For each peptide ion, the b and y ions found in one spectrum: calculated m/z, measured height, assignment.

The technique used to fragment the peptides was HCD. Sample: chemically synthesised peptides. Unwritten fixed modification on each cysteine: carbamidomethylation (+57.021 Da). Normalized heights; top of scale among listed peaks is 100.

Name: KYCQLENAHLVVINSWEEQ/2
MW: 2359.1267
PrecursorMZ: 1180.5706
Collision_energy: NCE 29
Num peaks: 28
147.076 29 y1
276.119 14 y2
405.162 14 y3
572.764 21 b9^2+
591.241 29 y4
629.306 29 b10^2+
678.273 14 y5
678.840 93 b11^2+
693.339 21 b5
728.374 79 b12^2+
784.916 50 b13^2+
792.316 21 y6
822.381 29 b6
841.938 57 b14^2+
885.454 50 b15^2+
905.400 29 y7
936.424 29 b7
978.493 43 b16^2+
1004.468 14 y8
1007.461 29 b8
1043.015 57 b17^2+
1107.536 100 b18^2+
1116.523 21 y18^2+
1144.520 50 b9
1257.604 50 b10
1356.673 57 b11
1455.741 50 b12
1568.825 14 b13

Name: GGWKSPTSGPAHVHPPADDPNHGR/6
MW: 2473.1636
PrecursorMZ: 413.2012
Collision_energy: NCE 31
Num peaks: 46
115.050 16 b2
175.119 13 y1
185.103 18 y3^2+
215.116 2 b4^2+
232.140 34 y2
242.125 5 y4^2+
258.632 3 b5^2+
290.651 100 y5^2+
301.130 7 b3
326.818 6 y9^3+
348.165 10 y6^2+
357.682 1 b7^2+
359.169 27 y10^3+
369.199 54 y3
404.855 2 y11^3+
405.678 5 y7^2+
429.224 9 b4
429.709 1 b9^2+
441.197 13 y8^2+
483.242 39 y4
483.564 5 y13^3+
489.723 53 y9^2+
507.243 6 y14^3+
516.257 26 b5
538.249 81 y10^2+
539.594 10 y15^3+
558.601 9 y16^3+
580.295 85 y5
582.283 9 b12^2+
587.612 6 y17^3+
606.779 9 y11^2+
613.309 2 b6
621.294 2 y18^3+
632.299 3 b19^3+
656.313 3 y12^2+
695.322 11 y6
724.843 5 y13^2+
725.354 4 y21^3+
760.361 3 y14^2+
787.381 3 y22^3+
808.887 2 y15^2+
810.349 9 y7
837.398 2 y16^2+
881.386 11 y8
978.439 12 y9
1075.492 9 y10

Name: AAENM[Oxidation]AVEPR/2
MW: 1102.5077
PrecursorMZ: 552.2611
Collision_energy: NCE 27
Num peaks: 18
143.081 34 b2
175.119 3 y1
272.124 11 b3
272.172 100 y2
359.681 7 y6^2+
386.167 7 b4
401.214 95 y3
416.703 26 y7^2+
481.224 26 y8^2+
500.283 39 y4
516.743 18 y9^2+
533.202 15 b5
571.320 66 y5
604.240 8 b6
703.308 15 b7
718.355 25 y6
832.398 45 y7
961.441 21 y8

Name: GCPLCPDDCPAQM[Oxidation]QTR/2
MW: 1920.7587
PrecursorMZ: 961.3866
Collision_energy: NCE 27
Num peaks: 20
175.119 3 y1
218.059 8 b2
315.112 5 b3
404.225 3 y3
428.196 14 b4
551.261 5 y4
588.227 28 b5
667.777 6 y11^2+
679.319 3 y5
747.792 31 y12^2+
847.409 14 y7
852.861 100 y14^2+
1007.440 13 y8
1075.364 1 b9
1122.467 6 y9
1237.494 4 y10
1334.546 99 y11
1494.577 20 y12
1607.661 1 y13
1704.714 3 y14

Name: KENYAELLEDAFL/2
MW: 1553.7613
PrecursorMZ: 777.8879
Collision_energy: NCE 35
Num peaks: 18
132.102 13 y1
258.145 5 b2
279.170 87 y2
350.207 2 y3
368.169 4 b6^2+
372.188 5 b3
424.711 14 b7^2+
481.253 10 b8^2+
535.251 11 b4
545.774 4 b9^2+
603.288 5 b10^2+
606.288 18 b5
735.331 57 b6
848.415 100 b7
961.499 41 b8
1090.542 11 b9
1205.568 31 b10
1276.606 27 b11